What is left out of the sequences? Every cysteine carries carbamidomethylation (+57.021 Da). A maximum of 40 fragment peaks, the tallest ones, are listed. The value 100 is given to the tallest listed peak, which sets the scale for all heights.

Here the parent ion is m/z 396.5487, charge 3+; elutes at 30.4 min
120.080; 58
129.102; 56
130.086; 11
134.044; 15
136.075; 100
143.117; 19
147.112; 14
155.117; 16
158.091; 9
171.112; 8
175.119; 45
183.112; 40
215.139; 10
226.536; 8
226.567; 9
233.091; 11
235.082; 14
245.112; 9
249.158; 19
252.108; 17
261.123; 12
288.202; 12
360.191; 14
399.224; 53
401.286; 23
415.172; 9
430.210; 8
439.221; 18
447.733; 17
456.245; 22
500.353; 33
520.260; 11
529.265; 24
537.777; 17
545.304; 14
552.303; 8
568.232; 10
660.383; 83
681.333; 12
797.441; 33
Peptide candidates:
1. IYNHCVLIR, probability 0.99
Formula: C53H86N16O13S; Mass error: -3.2 ppm; Share of listed intensity explained: 56%; Bond coverage: 8 of 8; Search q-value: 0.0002; Source protein: Aldose 1-epimerase (Ferpe_1907, H9UEL3); Species: Fervidobacterium pennivorans; Observed mass: 1186.624 Da
Identified fragments:
* 136.075 = Y immonium
* 158.091 = y1-NH3
* 175.119 = y1
* 249.158 = a2
* 252.108 = int. NH
* 288.202 = y2
* 399.224 = y6 2+
* 401.286 = y3
* 415.172 = int. YNH
* 447.733 = y7-NH3 2+
* 456.245 = y7 2+
* 500.353 = y4
* 529.265 = y8-NH3 2+
* 537.777 = y8 2+
* 660.383 = y5
* 797.441 = y6

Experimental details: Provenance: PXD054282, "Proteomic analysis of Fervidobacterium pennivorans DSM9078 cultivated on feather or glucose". The sample was prepared from Fervidobacterium pennivorans DSM 9078. Experimental condition: strain: DSM 9078; genome: CP003260. The proteins were cleaved with trypsin. Acquisition instrument: Orbitrap Exploris 480.